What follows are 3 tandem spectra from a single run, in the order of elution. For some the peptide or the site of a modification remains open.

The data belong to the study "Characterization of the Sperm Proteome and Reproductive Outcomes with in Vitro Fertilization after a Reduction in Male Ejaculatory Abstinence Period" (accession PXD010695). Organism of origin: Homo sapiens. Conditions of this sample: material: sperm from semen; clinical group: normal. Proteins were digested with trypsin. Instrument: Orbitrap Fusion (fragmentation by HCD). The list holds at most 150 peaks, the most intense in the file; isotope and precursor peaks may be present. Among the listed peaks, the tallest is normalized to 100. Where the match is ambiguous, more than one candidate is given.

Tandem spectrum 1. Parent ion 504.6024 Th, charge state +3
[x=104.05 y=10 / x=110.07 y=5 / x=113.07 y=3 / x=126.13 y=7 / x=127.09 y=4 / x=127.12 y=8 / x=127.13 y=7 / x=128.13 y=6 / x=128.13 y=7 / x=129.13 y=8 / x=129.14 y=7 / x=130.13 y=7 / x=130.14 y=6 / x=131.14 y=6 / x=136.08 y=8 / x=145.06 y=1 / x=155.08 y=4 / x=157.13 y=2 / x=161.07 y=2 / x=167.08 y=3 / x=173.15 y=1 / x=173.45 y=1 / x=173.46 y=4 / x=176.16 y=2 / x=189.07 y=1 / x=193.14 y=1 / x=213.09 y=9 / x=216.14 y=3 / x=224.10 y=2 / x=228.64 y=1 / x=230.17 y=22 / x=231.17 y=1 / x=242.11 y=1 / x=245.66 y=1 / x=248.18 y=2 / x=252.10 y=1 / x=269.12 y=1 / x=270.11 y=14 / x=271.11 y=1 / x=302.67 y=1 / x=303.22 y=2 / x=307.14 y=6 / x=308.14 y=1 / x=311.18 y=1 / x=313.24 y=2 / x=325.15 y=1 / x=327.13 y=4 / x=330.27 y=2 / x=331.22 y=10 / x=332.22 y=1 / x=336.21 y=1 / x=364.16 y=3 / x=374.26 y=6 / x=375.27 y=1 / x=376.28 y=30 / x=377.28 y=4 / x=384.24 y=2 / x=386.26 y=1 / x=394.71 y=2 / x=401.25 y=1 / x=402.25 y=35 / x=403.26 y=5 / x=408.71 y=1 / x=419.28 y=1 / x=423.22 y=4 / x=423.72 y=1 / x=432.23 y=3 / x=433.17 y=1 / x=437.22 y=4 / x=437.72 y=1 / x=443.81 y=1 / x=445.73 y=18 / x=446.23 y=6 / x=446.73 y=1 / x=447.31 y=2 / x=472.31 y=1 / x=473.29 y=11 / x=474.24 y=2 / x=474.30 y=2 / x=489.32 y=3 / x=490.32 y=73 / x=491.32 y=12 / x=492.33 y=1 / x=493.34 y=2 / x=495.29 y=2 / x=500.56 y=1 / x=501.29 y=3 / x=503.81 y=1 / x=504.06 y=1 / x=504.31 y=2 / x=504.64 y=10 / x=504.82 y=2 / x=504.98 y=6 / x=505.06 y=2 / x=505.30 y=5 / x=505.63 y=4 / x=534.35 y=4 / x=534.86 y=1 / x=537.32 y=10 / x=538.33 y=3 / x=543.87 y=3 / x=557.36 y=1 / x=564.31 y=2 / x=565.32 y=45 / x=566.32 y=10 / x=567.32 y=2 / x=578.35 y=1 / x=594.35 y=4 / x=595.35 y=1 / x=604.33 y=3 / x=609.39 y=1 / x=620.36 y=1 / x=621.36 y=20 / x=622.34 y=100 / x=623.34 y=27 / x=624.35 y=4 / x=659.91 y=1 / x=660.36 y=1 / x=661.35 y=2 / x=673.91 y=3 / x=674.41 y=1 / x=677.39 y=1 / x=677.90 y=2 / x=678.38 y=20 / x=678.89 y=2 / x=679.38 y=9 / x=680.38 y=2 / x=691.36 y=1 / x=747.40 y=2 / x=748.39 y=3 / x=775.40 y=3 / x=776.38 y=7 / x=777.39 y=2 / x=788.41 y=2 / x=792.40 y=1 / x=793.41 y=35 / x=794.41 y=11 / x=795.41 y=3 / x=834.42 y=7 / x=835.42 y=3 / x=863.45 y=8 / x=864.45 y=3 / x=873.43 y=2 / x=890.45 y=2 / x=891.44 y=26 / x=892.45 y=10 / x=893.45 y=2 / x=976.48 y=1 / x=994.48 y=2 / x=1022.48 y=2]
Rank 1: [TMT6plex]-TAYGPN[Deamidated]GMNK[TMT6plex] - confident
Explained intensity: 83% | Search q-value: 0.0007 | Protein match: T-complex protein 1 subunit theta (CCT8, P50990) | Order not shown by the fragments: none
Assignments: y1 (376.28), y2 (490.32), y2^2 (245.66), y3 (621.36), y3^2 (311.18), y4 (678.38), y5 (793.41), y6^2 (445.73), y7^2 (474.24), b1 (331.22), b2 (402.25), b3 (565.32), b4 (622.34), b6 (834.42), b7 (891.44), b8 (1022.48), y2-H2O (472.31), y2-NH3 (473.29), y3-NH3^2 (302.67), y4-NH3 (661.35), y5-NH3 (776.38), y6-NH3^2 (437.22), b2-H2O (384.24), b4-H2O (604.33), b7-H2O (873.43), a1 (303.22), a2 (374.26), a3 (537.32), a4 (594.35), a7 (863.45), a8 (994.48), int GP-CO (127.09), int GP (155.08), int GM-CO (161.07), int GM (189.07), int PN[Deamidated] (213.09), int GPN[Deamidated] (270.11), int GPN[Deamidated]G (327.13), int YGPN[Deamidated] (433.17), imm. M (104.05), imm. Y (136.08), whole tag (230.17), tag reporter (126.13), tag reporter (127.12), tag reporter (127.13), tag reporter (128.13), tag reporter (128.13), tag reporter (129.13), tag reporter (129.14), tag reporter (130.13), tag reporter (130.14), tag reporter (131.14), whole tag M+1 (231.17), int GPN[Deamidated] M+1 (271.11), b1 M+1 (332.22), y1 M+1 (377.28), b2 M+1 (403.26), y6-NH3^2 M+1 (437.72), y6^2 M+1 (446.23), y6^2 M+2 (446.73), y2-NH3 M+1 (474.30), y2 M+1 (491.32), y2 M+2 (492.33), a3 M+1 (538.33), b3 M+1 (566.32), b3 M+2 (567.32), a4 M+1 (595.35), b4 M+1 (623.34), b4 M+2 (624.35), y4 M+1 (679.38), y5-NH3 M+1 (777.39), y5 M+1 (794.41), y5 M+2 (795.41), b6 M+1 (835.42), a7 M+1 (864.45), b7 M+1 (892.45), b7 M+2 (893.45)

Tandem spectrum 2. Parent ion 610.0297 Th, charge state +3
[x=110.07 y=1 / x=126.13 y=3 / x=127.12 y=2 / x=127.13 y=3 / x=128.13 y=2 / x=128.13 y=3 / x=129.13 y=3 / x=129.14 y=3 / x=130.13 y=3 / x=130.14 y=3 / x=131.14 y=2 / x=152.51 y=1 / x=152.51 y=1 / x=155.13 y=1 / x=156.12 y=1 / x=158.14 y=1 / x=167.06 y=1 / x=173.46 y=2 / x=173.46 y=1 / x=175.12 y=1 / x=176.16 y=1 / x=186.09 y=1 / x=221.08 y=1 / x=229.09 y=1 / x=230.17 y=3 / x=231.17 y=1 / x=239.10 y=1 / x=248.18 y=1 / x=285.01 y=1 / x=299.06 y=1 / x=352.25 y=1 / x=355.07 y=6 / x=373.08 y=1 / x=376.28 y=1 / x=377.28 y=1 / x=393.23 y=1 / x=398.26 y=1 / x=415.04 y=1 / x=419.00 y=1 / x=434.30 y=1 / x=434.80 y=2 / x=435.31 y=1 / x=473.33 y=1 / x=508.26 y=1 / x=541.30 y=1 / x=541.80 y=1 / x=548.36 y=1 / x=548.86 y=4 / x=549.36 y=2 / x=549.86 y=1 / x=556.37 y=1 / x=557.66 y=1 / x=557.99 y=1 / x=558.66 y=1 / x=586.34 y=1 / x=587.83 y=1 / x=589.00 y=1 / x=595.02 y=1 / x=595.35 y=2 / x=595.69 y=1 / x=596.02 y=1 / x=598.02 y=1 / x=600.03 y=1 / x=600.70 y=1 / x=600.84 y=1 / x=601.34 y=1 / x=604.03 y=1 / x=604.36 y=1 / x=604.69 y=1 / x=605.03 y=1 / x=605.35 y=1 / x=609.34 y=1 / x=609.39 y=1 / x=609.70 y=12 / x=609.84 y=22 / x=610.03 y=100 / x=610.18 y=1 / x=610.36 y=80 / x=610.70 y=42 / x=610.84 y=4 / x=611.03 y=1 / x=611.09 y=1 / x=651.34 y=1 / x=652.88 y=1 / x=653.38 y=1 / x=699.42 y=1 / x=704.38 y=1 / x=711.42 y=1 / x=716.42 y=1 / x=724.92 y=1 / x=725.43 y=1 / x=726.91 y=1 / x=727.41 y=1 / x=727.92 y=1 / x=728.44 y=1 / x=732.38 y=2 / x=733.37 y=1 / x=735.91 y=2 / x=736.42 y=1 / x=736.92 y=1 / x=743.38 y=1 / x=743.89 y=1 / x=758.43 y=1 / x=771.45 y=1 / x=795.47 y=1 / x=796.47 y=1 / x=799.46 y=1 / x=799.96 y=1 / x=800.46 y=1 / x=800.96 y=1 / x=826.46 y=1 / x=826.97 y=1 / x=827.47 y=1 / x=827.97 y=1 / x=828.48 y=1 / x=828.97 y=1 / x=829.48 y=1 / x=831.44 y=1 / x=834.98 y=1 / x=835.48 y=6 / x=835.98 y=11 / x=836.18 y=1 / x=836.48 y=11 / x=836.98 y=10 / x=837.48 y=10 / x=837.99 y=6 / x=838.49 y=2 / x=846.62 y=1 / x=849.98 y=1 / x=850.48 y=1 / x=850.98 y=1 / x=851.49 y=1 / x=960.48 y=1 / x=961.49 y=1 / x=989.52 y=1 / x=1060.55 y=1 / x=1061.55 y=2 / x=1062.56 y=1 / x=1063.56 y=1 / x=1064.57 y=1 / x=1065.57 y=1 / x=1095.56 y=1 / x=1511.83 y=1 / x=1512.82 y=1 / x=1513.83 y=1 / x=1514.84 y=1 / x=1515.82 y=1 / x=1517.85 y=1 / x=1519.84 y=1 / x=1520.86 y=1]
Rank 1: [TMT6plex]-GSGTAEVELK[TMT6plex]K[TMT6plex] with a sodium ion in place of a proton (+21.982 Da); the site is not settled - possible
Assignments: y1 (376.28), y3 (846.62), y5^2 (548.86), y8^2 (699.42), y10^2 (771.45), b6 (732.38), b7 (831.44), b10^2 (726.91), a6 (704.38), precursor-H2O^3 (604.03), precursor^3 (610.03), whole tag (230.17), tag reporter (126.13), tag reporter (127.12), tag reporter (127.13), tag reporter (128.13), tag reporter (128.13), tag reporter (129.13), tag reporter (129.14), tag reporter (130.13), tag reporter (130.14), tag reporter (131.14), whole tag M+1 (231.17), y1 M+1 (377.28), y5^2 M+1 (549.36), y5^2 M+2 (549.86), precursor-H2O^3 M+1 (604.36), precursor-H2O^3 M+2 (604.69), precursor-H2O^3 M+3 (605.03), precursor^3 M+1 (610.36), precursor^3 M+2 (610.70), precursor^3 M+3 (611.03), b6 M+1 (733.37)

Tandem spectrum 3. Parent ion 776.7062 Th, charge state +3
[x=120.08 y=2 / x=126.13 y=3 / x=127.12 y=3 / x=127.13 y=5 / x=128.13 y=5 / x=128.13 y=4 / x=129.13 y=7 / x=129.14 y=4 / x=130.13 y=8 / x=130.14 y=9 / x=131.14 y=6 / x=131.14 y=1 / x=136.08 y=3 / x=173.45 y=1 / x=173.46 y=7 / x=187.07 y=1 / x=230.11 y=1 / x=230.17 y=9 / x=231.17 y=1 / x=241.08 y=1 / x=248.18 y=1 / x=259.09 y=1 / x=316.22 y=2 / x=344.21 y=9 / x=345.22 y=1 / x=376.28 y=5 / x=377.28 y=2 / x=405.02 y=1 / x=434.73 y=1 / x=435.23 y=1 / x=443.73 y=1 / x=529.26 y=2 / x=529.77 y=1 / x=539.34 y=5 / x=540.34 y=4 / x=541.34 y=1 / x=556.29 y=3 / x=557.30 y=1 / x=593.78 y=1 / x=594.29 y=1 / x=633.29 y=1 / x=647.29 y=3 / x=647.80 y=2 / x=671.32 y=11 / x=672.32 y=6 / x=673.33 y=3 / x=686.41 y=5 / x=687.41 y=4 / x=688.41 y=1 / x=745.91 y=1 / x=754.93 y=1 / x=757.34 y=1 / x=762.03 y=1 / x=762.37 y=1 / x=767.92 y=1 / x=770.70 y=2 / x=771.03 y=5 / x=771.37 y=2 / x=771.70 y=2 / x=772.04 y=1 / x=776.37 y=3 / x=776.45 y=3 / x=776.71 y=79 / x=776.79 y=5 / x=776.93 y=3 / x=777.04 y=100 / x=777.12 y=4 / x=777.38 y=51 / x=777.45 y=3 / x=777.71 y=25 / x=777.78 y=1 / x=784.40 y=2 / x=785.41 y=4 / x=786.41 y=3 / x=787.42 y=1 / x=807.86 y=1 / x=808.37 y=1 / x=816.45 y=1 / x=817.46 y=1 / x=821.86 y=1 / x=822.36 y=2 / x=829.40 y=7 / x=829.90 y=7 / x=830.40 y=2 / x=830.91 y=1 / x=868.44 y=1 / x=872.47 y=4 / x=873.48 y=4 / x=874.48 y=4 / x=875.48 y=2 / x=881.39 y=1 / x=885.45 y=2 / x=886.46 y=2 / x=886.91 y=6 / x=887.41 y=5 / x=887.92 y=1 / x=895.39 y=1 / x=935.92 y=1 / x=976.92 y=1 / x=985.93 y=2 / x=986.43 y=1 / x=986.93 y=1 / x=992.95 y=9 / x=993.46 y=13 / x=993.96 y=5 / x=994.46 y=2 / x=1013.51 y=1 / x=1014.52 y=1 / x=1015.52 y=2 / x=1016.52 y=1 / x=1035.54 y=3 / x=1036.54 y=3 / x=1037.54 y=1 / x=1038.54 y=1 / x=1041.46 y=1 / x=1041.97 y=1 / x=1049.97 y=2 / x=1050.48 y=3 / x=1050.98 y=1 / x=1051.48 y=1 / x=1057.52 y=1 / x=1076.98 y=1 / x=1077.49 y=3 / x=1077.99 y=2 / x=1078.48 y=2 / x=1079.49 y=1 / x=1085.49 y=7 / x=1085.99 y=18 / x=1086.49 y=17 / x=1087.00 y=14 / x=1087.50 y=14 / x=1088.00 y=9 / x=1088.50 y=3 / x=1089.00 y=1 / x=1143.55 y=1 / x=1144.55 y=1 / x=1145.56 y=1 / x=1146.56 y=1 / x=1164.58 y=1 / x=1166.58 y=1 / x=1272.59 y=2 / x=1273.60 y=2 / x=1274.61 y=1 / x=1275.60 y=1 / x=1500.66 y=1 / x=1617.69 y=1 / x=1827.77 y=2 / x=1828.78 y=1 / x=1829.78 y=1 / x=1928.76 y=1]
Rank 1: [TMT6plex]-NPDDITQEEYGEFYK[TMT6plex] + a sodium ion in place of a proton (+21.982 Da) (site open) - probable
Protein match: Heat shock protein HSP 90-beta (HSP90AB1, P08238)
Assignments: y1 (376.28), y2 (539.34), y3 (686.41), y5 (872.47), y6 (1035.54), y7^2 (593.78), y11^2 (829.40), y12^2 (886.91), y14^2 (992.95), b1 (344.21), b3 (556.29), b4 (671.32), b5 (784.40), b6 (885.45), b7 (1013.51), y13-NH3^2 (935.92), a1 (316.22), precursor-H2O^3 (770.70), precursor-NH3^3 (771.03), precursor^3 (776.71), int GE (187.07), int TQ (230.11), imm. F (120.08), imm. Y (136.08), whole tag (230.17), tag reporter (126.13), tag reporter (127.12), tag reporter (127.13), tag reporter (128.13), tag reporter (128.13), tag reporter (129.13), tag reporter (129.14), tag reporter (130.13), tag reporter (130.14), tag reporter (131.14), tag reporter (131.14), whole tag M+1 (231.17), b1 M+1 (345.22), y1 M+1 (377.28), y2 M+1 (540.34), y2 M+2 (541.34), b3 M+1 (557.30), y7^2 M+1 (594.29), b4 M+1 (672.32), b4 M+2 (673.33), y3 M+1 (687.41), y3 M+2 (688.41), precursor-NH3^3 M+1 (771.37), precursor-NH3^3 M+2 (771.70), precursor-NH3^3 M+3 (772.04), precursor^3 M+1 (777.04), precursor^3 M+2 (777.38), precursor^3 M+3 (777.71), y11^2 M+1 (829.90), y11^2 M+2 (830.40), y11^2 M+3 (830.91), y5 M+1 (873.48), y5 M+2 (874.48), y5 M+3 (875.48), b6 M+1 (886.46), y12^2 M+1 (887.41), y12^2 M+2 (887.92), y14^2 M+1 (993.46), y14^2 M+2 (993.96), y14^2 M+3 (994.46), b7 M+1 (1014.52), y6 M+1 (1036.54), y6 M+2 (1037.54), y6 M+3 (1038.54)